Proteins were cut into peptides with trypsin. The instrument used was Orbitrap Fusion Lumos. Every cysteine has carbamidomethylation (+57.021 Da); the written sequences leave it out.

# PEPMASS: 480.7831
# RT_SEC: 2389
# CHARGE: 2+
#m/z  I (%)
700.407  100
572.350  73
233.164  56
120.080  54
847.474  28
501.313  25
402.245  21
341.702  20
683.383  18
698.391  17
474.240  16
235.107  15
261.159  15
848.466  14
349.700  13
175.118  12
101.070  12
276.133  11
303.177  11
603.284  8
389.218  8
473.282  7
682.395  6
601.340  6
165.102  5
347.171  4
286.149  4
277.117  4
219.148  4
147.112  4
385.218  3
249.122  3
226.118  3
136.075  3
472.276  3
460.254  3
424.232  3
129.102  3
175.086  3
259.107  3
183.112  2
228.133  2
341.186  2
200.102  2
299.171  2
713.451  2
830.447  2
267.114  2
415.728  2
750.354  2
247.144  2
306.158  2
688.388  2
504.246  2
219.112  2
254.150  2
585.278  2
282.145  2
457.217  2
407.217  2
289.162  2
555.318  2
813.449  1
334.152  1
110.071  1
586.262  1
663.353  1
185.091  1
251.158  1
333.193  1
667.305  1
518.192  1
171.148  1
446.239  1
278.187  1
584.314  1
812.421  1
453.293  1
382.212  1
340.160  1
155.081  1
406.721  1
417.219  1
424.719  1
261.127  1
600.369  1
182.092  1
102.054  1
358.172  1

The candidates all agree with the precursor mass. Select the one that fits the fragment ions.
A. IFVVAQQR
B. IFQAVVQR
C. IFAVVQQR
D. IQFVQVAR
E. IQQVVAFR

The answer is B. The b and y ion matches total 6 for A, 11 for B, 5 for C, 5 for D and 2 for E.

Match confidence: confident
Annotated peaks: 700.407 y6 | 572.350 y5 | 233.164 a2 | 120.080 Imm-F | 847.474 y7 | 501.313 y4 | 402.245 y3 | 683.383 y6-NH3 | 261.159 b2 | 175.118 y1 | 101.070 Imm-Q | 276.133 internal FQ | 303.177 y2 | 389.218 b3 | 347.171 internal FQA | 286.149 y2-NH3 | 385.218 y3-NH3 | 460.254 b4 | 228.133 internal VQ | 200.102 internal QA | 299.171 internal QAV | 830.447 y7-NH3 | 415.728 y7-NH3^2 | 555.318 y5-NH3 | 251.158 y4^2 | 446.239 internal FQAV